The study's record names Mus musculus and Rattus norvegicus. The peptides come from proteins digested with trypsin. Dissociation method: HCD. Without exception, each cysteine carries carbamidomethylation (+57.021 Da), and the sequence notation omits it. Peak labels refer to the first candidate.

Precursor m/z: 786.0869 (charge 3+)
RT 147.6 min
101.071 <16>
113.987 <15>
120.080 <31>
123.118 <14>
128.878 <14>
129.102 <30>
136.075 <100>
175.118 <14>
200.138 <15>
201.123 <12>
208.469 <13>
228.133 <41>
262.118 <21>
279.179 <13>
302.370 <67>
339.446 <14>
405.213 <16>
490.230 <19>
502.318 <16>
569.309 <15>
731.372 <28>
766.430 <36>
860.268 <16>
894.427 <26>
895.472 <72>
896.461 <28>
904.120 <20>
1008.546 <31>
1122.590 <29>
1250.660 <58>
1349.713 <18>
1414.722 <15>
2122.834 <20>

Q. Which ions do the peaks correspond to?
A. 136.075 is Y immonium; 895.472 is y7; 1250.660 is y11; 228.133 is b2; 766.430 is y6; 1008.546 is y8; 120.080 is F immonium; 129.102 is y1-H2O; 1122.590 is y9; 731.372 is b7; 896.461 is y7 iso1; 894.427 is b8; 262.118 is internal-NF; 490.230 is b4; 1349.713 is y12; 405.213 is internal-IAGY; 502.318 is y4; 200.138 is a2

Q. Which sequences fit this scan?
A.
  INFDIAGYIVGANIETYLLEK, probability 99%

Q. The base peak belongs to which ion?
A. m/z 136.075 = Y immonium; the immonium ion of tyrosine.

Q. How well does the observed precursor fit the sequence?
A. +1.1 ppm, based on a calculated m/z of 786.0860.